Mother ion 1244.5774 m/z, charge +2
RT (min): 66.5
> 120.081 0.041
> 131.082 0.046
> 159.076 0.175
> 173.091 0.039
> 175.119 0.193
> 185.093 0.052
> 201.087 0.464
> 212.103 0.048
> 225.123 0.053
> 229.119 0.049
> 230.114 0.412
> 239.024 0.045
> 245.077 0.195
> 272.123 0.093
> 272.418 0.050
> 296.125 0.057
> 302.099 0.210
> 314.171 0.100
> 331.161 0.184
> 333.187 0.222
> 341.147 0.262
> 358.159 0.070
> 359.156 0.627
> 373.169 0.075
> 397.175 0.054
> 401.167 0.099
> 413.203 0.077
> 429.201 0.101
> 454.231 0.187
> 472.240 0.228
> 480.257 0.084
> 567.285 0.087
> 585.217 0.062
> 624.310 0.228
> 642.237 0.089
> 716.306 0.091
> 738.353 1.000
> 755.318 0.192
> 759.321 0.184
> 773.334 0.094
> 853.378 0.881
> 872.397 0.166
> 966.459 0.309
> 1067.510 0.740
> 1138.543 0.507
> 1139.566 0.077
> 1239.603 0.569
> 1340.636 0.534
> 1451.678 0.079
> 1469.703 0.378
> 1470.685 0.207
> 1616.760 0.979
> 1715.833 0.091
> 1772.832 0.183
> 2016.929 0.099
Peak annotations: 738.35 [y7] | 1616.76 [y15] | 853.38 [y8] | 1067.51 [y10] | 359.16 [b4] | 1239.60 [y12] | 1340.64 [y13] | 1138.54 [y11] | 201.09 [AE internal] | 230.11 [b3] | 1469.70 [y14] | 966.46 [y9] | 341.15 [b4-H2O] | 472.24 [b5] | 624.31 [y6] | 333.19 [y3] | 302.10 [DEG internal] | 1470.69 [y14+i] | 245.08 [DE internal] | 175.12 [y1] | 755.32 [b8-H2O] | 454.23 [b5-H2O] | 331.16 [a4] | 1772.83 [y17] | 159.08 [b2] | 872.40 [b9] | 429.20 [AEID internal] | 314.17 [AEI internal] | 401.17 [DEGV internal] | 2016.93 [y19] | 773.33 [b8] | 272.12 [AAE internal] | 1715.83 [y16] | 716.31 [b7] | 567.29 [y5] | 480.26 [y4] | 1451.68 [y14-H2O] | 358.16 [EID internal] | 229.12 [ID internal] | 212.10 [b3-H2O] | 131.08 [a2] | 120.08 [F immonium] | 173.09 [TA internal]
Plausible peptides:
- SAAEIDEGVFETTATIDNGSFGTR, probability 99%
Mods: none
Calculated monoisotopic mass: 2487.1401 Da
Matched intensity: 93%
Cleavages seen: 20 of 23
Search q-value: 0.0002
Protein match: Polyribonucleotide nucleotidyltransferase (pnp, P9WI57)
Residues: 2-25
Species: Mycobacterium tuberculosis
Neutral mass: 2487.140 Da

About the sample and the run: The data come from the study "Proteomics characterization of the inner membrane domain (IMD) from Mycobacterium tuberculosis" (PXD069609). Sampled organism(s): Mycobacterium tuberculosis TBR27. Sample conditions: material: inner membrane domain fraction; medium: Middlebrook 7H9 with OADC. Cleaved with trypsin. Source instrument: Q Exactive.